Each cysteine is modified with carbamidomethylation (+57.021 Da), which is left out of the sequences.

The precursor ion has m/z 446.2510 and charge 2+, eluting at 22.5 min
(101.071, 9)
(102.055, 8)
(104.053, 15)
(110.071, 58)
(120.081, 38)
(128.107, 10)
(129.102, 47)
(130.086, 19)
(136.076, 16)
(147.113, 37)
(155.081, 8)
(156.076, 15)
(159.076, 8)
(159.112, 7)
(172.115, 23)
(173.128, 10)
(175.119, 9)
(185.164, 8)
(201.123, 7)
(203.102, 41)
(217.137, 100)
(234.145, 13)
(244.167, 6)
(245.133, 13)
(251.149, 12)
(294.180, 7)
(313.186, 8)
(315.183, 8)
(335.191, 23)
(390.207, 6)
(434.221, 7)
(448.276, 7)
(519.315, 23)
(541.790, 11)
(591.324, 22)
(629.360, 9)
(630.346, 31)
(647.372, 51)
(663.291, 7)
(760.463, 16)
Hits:
* MIQAITSK, 0.99
PTMs: none
Elemental formula: C38H70N10O12S
Error: -2.3 ppm
Share of listed intensity explained: 55%
Cleavages seen: 7 of 7
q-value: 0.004
Annotation: {"101.071": "Imm-Q", "104.053": "Imm-M", "129.102": "y1-H2O", "130.086": "y1-NH3", "147.113": "y1", "217.137": "a2", "234.145": "y2", "245.133": "b2", "313.186": "internal IQA", "315.183": "y6-H2O^2", "335.191": "y3", "448.276": "y4", "519.315": "y5", "629.360": "y6-H2O", "630.346": "y6-NH3", "647.372": "y6", "760.463": "y7"}

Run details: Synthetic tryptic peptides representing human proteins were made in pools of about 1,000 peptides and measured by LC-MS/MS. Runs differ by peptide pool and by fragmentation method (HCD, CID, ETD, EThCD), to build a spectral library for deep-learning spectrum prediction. Instrument = Orbitrap Fusion ETD; fragmentation = HCD. The sample consists of synthetic peptides.